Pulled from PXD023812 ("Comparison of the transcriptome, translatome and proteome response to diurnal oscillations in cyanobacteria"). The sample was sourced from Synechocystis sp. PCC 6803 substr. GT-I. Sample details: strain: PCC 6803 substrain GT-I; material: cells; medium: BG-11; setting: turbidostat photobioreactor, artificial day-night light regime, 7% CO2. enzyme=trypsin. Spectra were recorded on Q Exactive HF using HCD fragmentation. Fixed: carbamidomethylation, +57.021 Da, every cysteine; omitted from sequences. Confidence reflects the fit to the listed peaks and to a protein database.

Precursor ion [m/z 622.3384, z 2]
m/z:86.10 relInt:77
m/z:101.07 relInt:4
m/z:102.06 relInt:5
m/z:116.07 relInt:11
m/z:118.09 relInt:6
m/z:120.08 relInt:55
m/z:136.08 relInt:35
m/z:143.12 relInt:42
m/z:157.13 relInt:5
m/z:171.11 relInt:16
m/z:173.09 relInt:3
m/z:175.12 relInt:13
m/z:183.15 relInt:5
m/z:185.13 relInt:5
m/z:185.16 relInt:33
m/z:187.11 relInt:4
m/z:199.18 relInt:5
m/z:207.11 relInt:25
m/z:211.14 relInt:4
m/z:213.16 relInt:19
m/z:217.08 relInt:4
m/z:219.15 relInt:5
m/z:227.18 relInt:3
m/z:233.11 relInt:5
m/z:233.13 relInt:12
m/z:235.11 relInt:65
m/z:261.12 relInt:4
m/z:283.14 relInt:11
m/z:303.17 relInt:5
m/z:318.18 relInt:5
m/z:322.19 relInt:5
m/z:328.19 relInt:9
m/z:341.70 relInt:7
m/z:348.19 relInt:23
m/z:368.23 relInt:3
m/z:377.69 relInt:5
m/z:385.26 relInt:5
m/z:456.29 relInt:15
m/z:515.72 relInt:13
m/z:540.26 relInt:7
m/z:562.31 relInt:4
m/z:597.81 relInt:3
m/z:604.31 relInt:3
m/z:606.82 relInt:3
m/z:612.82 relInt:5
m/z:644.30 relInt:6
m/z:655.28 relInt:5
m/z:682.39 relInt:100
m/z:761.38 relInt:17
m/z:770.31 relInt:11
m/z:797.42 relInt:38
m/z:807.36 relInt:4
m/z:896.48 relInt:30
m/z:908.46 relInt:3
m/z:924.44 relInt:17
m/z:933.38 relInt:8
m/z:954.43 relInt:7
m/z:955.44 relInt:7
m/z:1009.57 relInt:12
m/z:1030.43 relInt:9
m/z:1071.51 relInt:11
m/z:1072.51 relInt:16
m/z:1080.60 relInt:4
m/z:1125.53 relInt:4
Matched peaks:
86.10,immonium L/I
102.06,immonium E
136.08,immonium Y
157.13,int AI-CO
175.12,y1
183.15,int PL-CO
185.13,int AI
185.16,int IV-CO
207.11,a2
211.14,int PL
213.16,int IV
235.11,b2
328.19,int IVD
341.70,y6 2+
348.19,b3
368.23,y3-NH3
385.26,y3
456.29,y4
682.39,y6
797.42,y7
896.48,y8
1009.57,y9
1080.60,y10
Peptide candidates:
1. YAIVDPEAPLR (prob. 99%)
PTMs: none; Theoretical neutral mass: 1242.6608 Da; Error: +1.1 ppm; Intensity explained: 59%; Protein's organism: Synechocystis sp.; Precursor neutral mass: 1242.662 Da